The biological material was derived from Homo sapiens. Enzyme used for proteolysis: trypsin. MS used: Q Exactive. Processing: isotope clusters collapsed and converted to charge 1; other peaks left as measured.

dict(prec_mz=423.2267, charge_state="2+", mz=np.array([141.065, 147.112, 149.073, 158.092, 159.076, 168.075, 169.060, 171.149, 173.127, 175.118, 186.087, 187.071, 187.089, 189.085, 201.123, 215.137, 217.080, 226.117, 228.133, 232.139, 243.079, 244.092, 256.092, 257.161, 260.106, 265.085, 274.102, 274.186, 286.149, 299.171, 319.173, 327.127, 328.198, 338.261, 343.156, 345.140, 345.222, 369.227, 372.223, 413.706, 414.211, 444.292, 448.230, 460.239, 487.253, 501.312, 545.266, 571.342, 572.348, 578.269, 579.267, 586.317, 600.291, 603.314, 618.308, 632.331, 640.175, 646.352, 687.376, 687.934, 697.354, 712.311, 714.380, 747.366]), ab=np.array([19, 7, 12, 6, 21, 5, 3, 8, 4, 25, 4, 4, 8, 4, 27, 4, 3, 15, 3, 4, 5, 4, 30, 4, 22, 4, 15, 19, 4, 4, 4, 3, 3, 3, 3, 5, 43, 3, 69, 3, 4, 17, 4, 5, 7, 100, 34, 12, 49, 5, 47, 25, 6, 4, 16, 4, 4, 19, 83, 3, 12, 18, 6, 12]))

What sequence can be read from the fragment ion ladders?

Precursor at m/z 423.2267 and 2+, hence neutral mass 844.439 Da.

y ions in order from the C-terminus, measured from water plus a proton (19.018):
y1 175.118: +156.100 = R
y2 274.186: +99.068 = V
y3 345.222: +71.036 = A
y4 444.292: +99.070 = V
y5 501.312: +57.020 = G
y6 572.348: +71.036 = A
y7 687.376: +115.028 = D
MH+ minus the last y ion: 158.07 = a gap, perhaps A + S, or G + T

b ladder as read from the N-terminus, with a proton (1.007) as the base:
b2 159.076: +158.069 = a gap, perhaps A + S, or G + T
b3 274.102: +115.026 = D
b4 345.140: +71.038 = A

Putting the steps together: [158.069 Da]DAGVAVR. This is not a full sequence.

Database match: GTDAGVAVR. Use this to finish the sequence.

GT weighs 158.069, for the gap of 158.069.
The peptide's calculated mass is 844.440 Da.

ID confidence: very strong, 99%
Peak annotations: {"141.065": "b2-H2O", "158.092": "y1-NH3", "159.076": "b2", "175.118": "y1", "187.071": "internal-DA", "189.085": "internal-TD-CO", "217.080": "internal-TD", "228.133": "internal-AGV", "244.092": "internal-DAG", "256.092": "b3-H2O", "257.161": "y2-NH3", "274.102": "b3", "274.186": "y2", "299.171": "internal-AGVA", "327.127": "b4-H2O", "328.198": "y3-NH3", "345.140": "b4", "345.222": "y3", "444.292": "y4", "501.312": "y5", "572.348": "y6", "687.376": "y7"}